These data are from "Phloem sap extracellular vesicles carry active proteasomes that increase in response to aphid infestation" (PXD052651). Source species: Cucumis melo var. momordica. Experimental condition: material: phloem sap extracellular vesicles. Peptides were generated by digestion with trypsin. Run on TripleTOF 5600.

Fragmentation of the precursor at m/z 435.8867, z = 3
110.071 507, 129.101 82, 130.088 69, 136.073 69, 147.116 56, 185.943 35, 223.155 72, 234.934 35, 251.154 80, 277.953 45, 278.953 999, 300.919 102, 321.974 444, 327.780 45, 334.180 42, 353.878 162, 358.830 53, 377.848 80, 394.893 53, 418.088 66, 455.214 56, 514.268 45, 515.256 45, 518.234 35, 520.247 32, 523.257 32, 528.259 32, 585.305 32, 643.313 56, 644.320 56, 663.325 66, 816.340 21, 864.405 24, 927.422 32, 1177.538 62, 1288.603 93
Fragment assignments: Imm-H 110.071, y1-H2O 129.101, b2 251.154, a2 223.155, y1-NH3 130.088, y5 663.325, b5 643.313, b4 515.256, y8++ 528.259, b8++ 523.257
Assignment: HLTYQHQHNK
Match confidence: good
Runners-up: none close
Error: +0.7 ppm
Matched intensity: 27%
Cleavages seen: 4 of 9
Order taken from the database: H1-L2, T3-Y4, H6-H8, N9-K10